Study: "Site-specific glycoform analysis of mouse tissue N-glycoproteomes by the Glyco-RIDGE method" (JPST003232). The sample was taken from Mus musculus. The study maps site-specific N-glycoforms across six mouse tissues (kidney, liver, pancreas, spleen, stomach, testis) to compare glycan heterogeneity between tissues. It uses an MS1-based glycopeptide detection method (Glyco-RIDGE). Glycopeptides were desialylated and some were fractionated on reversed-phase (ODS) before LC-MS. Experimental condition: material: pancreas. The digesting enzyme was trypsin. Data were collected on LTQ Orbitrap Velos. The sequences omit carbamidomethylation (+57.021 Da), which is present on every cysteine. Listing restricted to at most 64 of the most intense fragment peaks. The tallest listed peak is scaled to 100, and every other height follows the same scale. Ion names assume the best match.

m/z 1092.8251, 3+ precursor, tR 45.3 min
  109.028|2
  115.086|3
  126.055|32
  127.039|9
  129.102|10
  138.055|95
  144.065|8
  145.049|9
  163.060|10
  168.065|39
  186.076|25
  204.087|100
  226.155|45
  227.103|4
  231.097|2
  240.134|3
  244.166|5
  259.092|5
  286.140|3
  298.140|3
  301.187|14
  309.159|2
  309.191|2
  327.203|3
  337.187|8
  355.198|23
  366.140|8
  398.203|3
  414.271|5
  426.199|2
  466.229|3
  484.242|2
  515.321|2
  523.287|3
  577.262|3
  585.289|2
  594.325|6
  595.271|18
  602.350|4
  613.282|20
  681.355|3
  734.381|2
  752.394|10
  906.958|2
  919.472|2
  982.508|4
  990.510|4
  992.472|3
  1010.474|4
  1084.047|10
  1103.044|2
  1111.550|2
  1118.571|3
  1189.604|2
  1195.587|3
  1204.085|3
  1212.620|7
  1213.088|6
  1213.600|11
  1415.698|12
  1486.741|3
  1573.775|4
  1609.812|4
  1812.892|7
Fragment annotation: {"y2 +PK": 244.166, "y3 +G": 301.187, "y4 +L": 414.271, "y5 +T": 515.321, "y6 +S": 602.350, "y12": 1212.620, "y17": 1609.812, "y20 2+ +PKE": 982.508, "b2 +EE": 259.092, "b4 +PK": 484.242, "b5 +E": 613.282, "b10": 1010.474, "y1-H2O": 129.102, "y2-H2O": 226.155, "y12-NH3": 1195.587, "b4-H2O": 466.229, "b5-H2O": 595.271, "b5-H2O 2+": 298.140, "b10-H2O": 992.472, "a2": 231.097, "a5": 585.289, "HexNAc fragment": 138.055, "HexNAc fragment": 144.065, "HexNAc-2H2O": 168.065, "HexNAc-H2O": 186.076, "HexNAc": 204.087, "HexHexNAc": 366.140, "Y0 2+": 1111.550, "Y1 2+": 1213.088, "internal EP": 227.103, "internal PAA": 240.134, "internal EPK-H2O": 337.187, "internal EPK": 355.198, "internal PAASA": 398.203, "internal PEAQ": 426.199, "internal PKEPA": 523.287, "internal PKEPAA": 594.325, "Y1 2+ isotope": 1213.600}
Plausible peptides:
* EEPKEPAASAPEAQAN(+1054.37)STLGPK 90%
PTMs: an N-glycan of composition HexNAc2Hex4 on N16
Theoretical neutral mass: 3275.4563 Da
Mass error: -0.9 ppm
Intensity explained: 78%
Taxon: Mus musculus
Observed mass: 3275.453 Da
Residues whose order the peaks leave open: P3-K4, P6-A10, P11-N16, P21-K22